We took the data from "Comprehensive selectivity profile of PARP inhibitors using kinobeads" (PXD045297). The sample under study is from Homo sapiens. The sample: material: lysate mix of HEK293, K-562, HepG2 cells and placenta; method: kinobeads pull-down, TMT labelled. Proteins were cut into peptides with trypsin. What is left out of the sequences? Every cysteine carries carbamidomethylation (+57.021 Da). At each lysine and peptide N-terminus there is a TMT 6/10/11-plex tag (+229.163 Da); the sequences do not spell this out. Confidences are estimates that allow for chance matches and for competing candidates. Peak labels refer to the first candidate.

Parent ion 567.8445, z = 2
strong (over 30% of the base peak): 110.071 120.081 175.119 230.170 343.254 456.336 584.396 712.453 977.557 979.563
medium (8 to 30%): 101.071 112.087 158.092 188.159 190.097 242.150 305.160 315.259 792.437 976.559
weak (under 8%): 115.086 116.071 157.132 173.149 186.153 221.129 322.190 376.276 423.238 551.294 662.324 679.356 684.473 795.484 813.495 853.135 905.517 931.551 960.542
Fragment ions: y1 +R (175.119) | y2 +F (322.190) | y3 +T (423.238) | y4 +Q (551.294) | y5 +Q (679.356) | y6 +I (792.437) | b1 +L (343.254) | b2 +I (456.336) | b3 +Q (584.396) | b4 +Q (712.453) | b5 +T (813.495) | y1-NH3 (158.092) | y2-NH3 (305.160) | y5-NH3 (662.324) | b5-H2O (795.484) | a1 (315.259) | internal IQ (242.150) | imm Q (101.071) | imm R-NH3 (112.087) | imm F (120.081) | intact tag (230.170)
Proposed sequence: LIQQTFR (secure)
Molecular formula: C49[13C]4H88N13[15N]O13
Intensity explained: 69%
Backbone bonds with an ion: 6 of 6
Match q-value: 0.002
Protein match: Focal adhesion kinase 1 (PTK2, Q05397)
Residues: 223-229
Precursor neutral mass: 1133.674 Da
Residues the ladder does not order: none